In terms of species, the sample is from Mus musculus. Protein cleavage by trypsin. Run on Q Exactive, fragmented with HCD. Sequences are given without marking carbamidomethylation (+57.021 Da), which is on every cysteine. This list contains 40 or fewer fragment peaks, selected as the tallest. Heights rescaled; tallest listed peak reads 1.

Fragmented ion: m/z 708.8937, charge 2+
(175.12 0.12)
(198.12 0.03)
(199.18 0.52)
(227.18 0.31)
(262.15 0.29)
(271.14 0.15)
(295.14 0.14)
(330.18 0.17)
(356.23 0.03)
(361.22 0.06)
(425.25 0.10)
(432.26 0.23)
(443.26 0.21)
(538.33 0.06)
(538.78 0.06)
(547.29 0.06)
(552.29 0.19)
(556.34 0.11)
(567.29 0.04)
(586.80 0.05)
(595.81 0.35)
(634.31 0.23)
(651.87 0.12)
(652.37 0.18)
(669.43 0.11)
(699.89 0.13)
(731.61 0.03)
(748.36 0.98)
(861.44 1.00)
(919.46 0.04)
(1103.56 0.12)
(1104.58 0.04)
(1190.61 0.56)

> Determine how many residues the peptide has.
12 amino acid residues.

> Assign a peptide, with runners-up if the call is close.
LLSK[GG]LNSDAVSR [99%]

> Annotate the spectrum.
y1 175.12; a2 199.18; b2 227.18; y2 262.15; int(SK[GG]) 330.18; int(K[GG]L) 356.23; y3 361.22; int(LSK[GG]-H2O) 425.25; y4 432.26; int(LSK[GG]) 443.26; b4-H2O 538.33; y5 547.29; y9++ 552.29; b4 556.34; y10-H2O++ 586.80; y10++ 595.81; y6 634.31; b5 669.43; precursor-H2O++ 699.89; y7 748.36; y8 861.44; y9 1103.56; y10 1190.61

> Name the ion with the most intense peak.
m/z 861.44 is assigned as y8, that is, the last 8 residues (LNSDAVSR), charge 1+.